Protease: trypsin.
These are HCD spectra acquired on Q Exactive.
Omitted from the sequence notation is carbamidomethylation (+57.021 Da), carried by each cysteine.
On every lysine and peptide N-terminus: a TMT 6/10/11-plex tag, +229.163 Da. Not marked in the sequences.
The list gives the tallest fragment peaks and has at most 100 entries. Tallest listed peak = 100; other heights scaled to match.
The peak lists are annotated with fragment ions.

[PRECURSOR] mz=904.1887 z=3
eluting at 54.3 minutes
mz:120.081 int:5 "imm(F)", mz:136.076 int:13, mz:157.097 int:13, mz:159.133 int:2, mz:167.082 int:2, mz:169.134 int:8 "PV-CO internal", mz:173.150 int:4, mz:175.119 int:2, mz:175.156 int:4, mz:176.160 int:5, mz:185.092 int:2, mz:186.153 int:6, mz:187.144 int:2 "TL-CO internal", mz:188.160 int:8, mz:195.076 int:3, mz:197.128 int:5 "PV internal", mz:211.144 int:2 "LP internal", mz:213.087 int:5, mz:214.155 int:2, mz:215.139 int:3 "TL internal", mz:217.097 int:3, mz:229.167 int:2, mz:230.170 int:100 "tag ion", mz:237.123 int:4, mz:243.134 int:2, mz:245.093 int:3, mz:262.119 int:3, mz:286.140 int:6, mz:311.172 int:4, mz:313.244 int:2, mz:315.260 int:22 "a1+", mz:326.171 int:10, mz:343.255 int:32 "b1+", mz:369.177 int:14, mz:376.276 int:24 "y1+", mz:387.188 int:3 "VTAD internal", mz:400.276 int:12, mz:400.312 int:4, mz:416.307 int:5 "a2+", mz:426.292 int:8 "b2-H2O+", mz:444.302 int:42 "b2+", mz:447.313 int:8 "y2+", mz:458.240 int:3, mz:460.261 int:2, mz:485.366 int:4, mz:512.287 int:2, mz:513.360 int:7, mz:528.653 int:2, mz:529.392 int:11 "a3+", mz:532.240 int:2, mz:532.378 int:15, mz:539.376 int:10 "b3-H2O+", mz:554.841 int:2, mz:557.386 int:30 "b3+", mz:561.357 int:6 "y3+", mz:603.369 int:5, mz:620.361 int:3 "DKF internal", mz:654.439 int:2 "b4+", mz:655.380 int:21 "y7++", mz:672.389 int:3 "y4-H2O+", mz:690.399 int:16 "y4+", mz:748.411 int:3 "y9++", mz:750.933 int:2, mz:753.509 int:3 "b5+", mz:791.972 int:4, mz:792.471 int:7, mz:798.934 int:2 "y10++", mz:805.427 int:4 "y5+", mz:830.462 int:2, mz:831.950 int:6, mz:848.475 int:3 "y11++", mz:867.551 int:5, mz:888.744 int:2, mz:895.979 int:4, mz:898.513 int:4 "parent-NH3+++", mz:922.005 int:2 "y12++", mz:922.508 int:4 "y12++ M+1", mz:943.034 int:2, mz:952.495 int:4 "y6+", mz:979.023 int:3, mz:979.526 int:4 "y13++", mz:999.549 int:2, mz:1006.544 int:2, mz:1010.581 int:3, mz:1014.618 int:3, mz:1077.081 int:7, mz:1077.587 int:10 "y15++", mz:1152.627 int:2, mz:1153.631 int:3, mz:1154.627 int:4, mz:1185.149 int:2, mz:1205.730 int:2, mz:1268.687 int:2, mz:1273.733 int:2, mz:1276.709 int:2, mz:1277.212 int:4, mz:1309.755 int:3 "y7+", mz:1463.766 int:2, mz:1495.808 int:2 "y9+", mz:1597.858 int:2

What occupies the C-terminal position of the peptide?
K (lysine).

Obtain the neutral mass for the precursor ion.
Result 2709.544 Da; calc: (m/z − 1.00728) × 3.

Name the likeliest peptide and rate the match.
* ITLPVDFVTADKFDENAK 90%

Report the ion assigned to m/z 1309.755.
Ion y7+ is the peak at m/z 1309.755: the last 7 residues (KFDENAK), charge 1+.

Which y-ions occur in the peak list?
y1, y2, y3, y4, y5, y6, y7, y9, y10, y11, y12, y13 and y15.

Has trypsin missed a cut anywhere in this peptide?
Missed cleavages: 1; C-terminal to K12.